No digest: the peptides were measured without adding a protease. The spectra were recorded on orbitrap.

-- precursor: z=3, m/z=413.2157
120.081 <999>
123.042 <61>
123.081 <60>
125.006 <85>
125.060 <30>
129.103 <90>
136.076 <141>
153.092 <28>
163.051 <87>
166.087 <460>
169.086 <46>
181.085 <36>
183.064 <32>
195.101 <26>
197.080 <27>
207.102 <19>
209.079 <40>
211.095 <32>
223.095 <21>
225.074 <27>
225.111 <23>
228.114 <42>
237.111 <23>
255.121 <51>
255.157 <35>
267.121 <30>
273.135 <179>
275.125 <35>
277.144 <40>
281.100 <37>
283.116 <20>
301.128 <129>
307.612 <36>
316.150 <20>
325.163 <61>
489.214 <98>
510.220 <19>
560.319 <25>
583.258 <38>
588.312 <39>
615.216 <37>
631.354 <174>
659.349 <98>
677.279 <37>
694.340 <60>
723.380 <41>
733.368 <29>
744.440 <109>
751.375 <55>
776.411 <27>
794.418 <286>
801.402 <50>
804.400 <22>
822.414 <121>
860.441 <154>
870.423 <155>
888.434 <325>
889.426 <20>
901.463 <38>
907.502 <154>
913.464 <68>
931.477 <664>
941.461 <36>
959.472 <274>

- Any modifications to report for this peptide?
  The answer is no.

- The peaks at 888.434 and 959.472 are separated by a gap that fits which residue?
  The spacing comes out at 71.038. That corresponds to alanine (A), residue mass 71.037.

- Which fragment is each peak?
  {"y(1) +F": 166.087, "b(2) +HY": 301.128, "b(5)²⁺ +SSR": 316.150, "b(7) +LG": 801.402, "b(8) +S": 888.434, "b(9) +A": 959.472, "b(2)-H2O": 283.116, "b(8)-H2O": 870.423, "b(9)-H2O": 941.461, "a(2)": 273.135, "a(8)": 860.441, "a(9)": 931.477, "immonium F": 120.081, "immonium Y": 136.076}

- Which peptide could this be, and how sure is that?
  {"HYSSRLGSAIF": "99%"}

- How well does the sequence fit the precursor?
  theoretical_mz=413.2157; error=+0.1 ppm.

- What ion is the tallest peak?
  m/z 120.081 is identified as immonium F, representing the immonium ion of phenylalanine.

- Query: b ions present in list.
  b2, b5, b7, b8 and b9.